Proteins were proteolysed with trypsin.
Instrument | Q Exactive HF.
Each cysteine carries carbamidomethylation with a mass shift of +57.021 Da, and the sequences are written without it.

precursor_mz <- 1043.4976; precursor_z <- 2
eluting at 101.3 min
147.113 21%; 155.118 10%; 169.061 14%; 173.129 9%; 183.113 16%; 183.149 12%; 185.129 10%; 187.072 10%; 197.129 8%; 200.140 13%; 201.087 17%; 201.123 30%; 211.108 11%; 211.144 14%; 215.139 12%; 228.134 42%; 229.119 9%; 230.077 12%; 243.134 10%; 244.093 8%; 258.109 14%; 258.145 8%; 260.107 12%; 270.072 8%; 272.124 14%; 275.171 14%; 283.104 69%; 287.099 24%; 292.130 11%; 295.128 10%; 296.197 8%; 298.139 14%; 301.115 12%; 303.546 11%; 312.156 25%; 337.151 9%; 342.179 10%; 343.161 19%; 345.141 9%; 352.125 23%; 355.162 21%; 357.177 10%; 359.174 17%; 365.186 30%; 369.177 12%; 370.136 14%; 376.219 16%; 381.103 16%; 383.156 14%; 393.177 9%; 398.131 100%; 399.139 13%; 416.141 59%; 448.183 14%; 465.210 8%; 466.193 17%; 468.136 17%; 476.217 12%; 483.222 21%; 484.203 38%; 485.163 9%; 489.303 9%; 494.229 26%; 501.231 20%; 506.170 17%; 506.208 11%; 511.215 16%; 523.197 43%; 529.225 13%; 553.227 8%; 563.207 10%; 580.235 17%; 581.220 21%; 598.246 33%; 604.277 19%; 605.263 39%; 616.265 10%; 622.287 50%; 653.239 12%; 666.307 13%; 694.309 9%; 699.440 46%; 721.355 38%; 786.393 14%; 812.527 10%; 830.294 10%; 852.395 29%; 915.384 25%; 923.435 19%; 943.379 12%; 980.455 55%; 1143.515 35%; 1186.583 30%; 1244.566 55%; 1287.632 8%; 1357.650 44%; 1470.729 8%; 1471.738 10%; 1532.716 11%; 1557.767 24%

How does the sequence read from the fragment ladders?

The precursor sits at m/z 1043.4976 with charge 2+, so the neutral mass is 2084.981 Da.

Starting from water plus a proton (19.018), the y series reads from the C-terminus:
y1 147.113: +128.095 = K
y3 365.186: +218.073 = perhaps A + M(+15.99), or M + S (order unknown)
y4 494.229: +129.043 = E
y5 622.287: +128.058 = Q
y6 721.355: +99.068 = V
y7 852.395: +131.040 = M
y8 923.435: +71.040 = A
y9 980.455: +57.020 = G
y10 1143.515: +163.060 = Y
y11 1244.566: +101.051 = T
y12 1357.650: +113.084 = L/I
y13 1470.729: +113.079 = L/I
y14 1557.767: +87.038 = S
Beyond the last y ion, up to the whole peptide (MH+): 528.22 = residues left unassigned

Series: b; read from: N-terminus; start: a proton (1.007):
b? 187.072: +186.065 = perhaps W, or A + D, or E + G (order unknown)
b? 301.115: +114.043 = N
b? 416.141: +115.026 = D
b? 529.225: +113.084 = L/I

Putting the steps together: {186.065}NDLSLLTYGAMVQE{218.073}K. This is not a full sequence. L = Leu or Ile.

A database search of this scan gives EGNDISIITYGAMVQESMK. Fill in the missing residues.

Gap 186.065 -> EG (186.064)
Gap 218.073 -> SM (218.073)
Calculated mass 2084.976 Da; observed 2084.981 Da.

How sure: 0.99
Ions assigned: y1 = 147.11 | b2-H2O = 169.06 | int(IS-CO) = 173.13 | int(IS-H2O) = 183.11 | b2 = 187.07 | int(IT-H2O) = 197.13 | int(VQ-CO) = 200.14 | int(IS) = 201.12 | int(IT) = 215.14 | int(VQ) = 228.13 | int(DI) = 229.12 | int(ND) = 230.08 | int(QE) = 258.11 | int(GAM) = 260.11 | b3-H2O = 283.10 | int(GND) = 287.10 | int(YGA) = 292.13 | b3 = 301.12 | int(NDI) = 343.16 | int(QES) = 345.14 | int(VQE) = 357.18 | int(MVQ) = 359.17 | y3 = 365.19 | int(TYGA) = 393.18 | b4-H2O = 398.13 | b4 = 416.14 | y4-H2O = 476.22 | y4 = 494.23 | a5 = 501.23 | b5-H2O = 511.22 | b5 = 529.23 | b6-H2O = 598.25 | y5-H2O = 604.28 | y5-NH3 = 605.26 | y5 = 622.29 | y6 = 721.36 | y7 = 852.40 | y8 = 923.44 | y9 = 980.46 | y10 = 1143.52 | y11 = 1244.57 | y12 = 1357.65 | y13 = 1470.73 | y13 iso1 = 1471.74 | y14 = 1557.77